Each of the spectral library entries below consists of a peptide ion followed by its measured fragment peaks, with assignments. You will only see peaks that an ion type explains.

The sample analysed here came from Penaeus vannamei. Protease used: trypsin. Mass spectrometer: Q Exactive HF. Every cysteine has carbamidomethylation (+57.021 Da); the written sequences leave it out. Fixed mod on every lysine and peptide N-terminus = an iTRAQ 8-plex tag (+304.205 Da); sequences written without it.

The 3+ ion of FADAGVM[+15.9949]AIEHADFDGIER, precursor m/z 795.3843
102.0551 18 imm(E)
110.0714 81 imm(H)
157.0966 17 internal-GV
175.1189 72 y1
474.2664 100 y4
530.2459 37 y9^2
638.3414 39 b3
709.3850 20 b4
736.3641 48 y6
766.4008 63 b5
774.0559 30 precursor-CH4SO^3
837.4702 17 a6
851.3876 45 y7
865.4724 50 b6
922.4257 67 y8
948.5122 16 b7-CH4SO
1059.4822 49 y9
1083.5349 24 b8
1188.5219 41 y10
Chance of being right: 0.99

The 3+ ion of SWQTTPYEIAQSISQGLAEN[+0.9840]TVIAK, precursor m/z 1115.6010
101.0714 11 imm(Q)
198.0878 14 internal-QS-H2O
200.1029 11 internal-AQ
216.0979 15 internal-QS
273.1199 18 internal-SQG
390.1645 50 internal-PYE
392.2427 17 b1
451.3152 69 y1
522.3524 69 y2
578.3221 13 b2
635.4368 42 y3
706.3765 29 b3
734.5073 27 y4
789.4089 12 b4-H2O
807.4291 21 b4
835.5566 37 y5
890.4639 31 b5-H2O
908.4769 100 b5
950.5858 43 y6
1079.6254 26 y7
1150.6558 36 y8
1168.6102 15 b7
1297.6326 54 b8
1320.7650 19 y10
1410.7281 26 b9
1481.7539 20 b10
Chance of being right: 0.99

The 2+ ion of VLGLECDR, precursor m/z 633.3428
158.0924 8 y1-NH3
175.1194 75 y1
376.2856 15 a1
404.2768 100 b1
433.1491 9 y3-NH3
450.1778 13 y3
517.3624 16 b2
574.3849 10 b3
749.3260 32 y6
862.4116 61 y7
Chance of being right: 0.98